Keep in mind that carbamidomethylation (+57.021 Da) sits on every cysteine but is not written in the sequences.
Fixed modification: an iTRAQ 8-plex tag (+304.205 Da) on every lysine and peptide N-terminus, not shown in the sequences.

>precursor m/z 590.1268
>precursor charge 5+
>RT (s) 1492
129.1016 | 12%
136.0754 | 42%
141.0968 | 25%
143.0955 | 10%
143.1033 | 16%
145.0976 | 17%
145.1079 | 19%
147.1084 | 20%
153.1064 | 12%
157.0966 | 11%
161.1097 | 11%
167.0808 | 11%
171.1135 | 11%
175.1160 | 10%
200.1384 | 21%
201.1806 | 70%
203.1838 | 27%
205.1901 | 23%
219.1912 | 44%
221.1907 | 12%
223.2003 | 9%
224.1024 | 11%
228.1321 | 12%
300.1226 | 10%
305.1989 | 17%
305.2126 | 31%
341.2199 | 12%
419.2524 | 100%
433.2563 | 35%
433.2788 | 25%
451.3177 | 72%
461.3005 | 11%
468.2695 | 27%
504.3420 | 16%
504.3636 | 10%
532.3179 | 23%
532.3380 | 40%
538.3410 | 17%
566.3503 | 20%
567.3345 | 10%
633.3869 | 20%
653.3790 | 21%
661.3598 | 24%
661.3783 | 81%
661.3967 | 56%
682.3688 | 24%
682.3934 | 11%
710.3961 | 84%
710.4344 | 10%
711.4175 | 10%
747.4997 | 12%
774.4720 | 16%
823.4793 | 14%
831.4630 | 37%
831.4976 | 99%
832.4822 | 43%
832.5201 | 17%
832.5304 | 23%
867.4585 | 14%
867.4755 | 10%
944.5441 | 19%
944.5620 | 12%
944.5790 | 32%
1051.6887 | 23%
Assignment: YVDANFEGPSLVPSDPAKK
Conf.: high
Mods: only the fixed ones
Chemical formula: C113[13C]21H212N31[15N]3O39
Calculated mass: 2945.6267 Da
Intensity explained: 15%
Backbone bonds with an ion: 6 of 18
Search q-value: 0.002
Precursor neutral mass: 2945.598 Da
Order not fixed by the main ion series: A4-N5, F6-D15, P16-K18
Peak labels: 136.08 -> imm Y, 305.21 -> intact tag, 451.32 -> y1, 468.27 -> b1, 567.33 -> b2, 682.37 -> b3, 867.46 -> b5, 1051.69 -> y4
Probably co-isolated: NIEIGIIGSDK (3+), giving 532.34 -> b2, 661.38 -> b3, 710.40 -> y4, 823.48 -> y5, 944.56 -> b6

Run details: Organism(s): Arachis hypogaea. Experimental condition: run type: fraction series; material: shell; extract: high-pH reversed-phase peptide fraction; itraq channels: mixed treatment conditions. Enzyme used for proteolysis: trypsin. Note that the instrument was TripleTOF 5600.